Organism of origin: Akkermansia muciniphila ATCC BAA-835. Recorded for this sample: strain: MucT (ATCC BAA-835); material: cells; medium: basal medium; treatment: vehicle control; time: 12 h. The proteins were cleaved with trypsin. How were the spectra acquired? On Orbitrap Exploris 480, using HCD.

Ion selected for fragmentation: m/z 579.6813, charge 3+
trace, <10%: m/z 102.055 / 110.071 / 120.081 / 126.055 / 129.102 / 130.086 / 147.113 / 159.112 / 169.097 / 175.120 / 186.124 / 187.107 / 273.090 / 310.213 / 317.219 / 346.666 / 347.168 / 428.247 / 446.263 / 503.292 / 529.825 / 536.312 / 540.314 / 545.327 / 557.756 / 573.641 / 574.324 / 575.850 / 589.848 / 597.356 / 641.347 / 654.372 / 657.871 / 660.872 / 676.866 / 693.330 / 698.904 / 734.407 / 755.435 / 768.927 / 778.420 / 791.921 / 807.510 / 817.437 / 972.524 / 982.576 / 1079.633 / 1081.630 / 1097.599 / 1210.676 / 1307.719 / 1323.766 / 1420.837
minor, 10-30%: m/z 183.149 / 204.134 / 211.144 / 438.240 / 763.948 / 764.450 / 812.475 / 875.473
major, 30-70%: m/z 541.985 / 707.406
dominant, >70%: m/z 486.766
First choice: IPLVVRLEGTNVEIGK, 99%
Molecular formula: C78H137N21O23
Theoretical neutral mass: 1736.0196 Da
Error: +1.4 ppm
Bond coverage: 10 of 15
Source protein: Succinate--CoA ligase [ADP-forming] subunit beta (sucC, B2UMH5)
Species: Akkermansia muciniphila
Residues the ladder does not order: V5-E8, G9-N11
Ion assignments: 147.113 [y1] | 204.134 [y2] | 317.219 [y3] | 159.112 [y3++] | 446.263 [y4] | 545.327 [y5] | 817.437 [y8] | 657.871 [y12++] | 707.406 [y13++] | 763.948 [y14++] | 812.475 [y15++] | 541.985 [y15+++] | 211.144 [b2] | 129.102 [y1-H2O] | 130.086 [y1-NH3] | 186.124 [y2-H2O] | 187.107 [y2-NH3] | 428.247 [y4-H2O] | 755.435 [y14-NH3++] | 183.149 [a2] | 310.213 [internal PLV] | 102.055 [imm(E)] | 764.450 [y14++ M+1]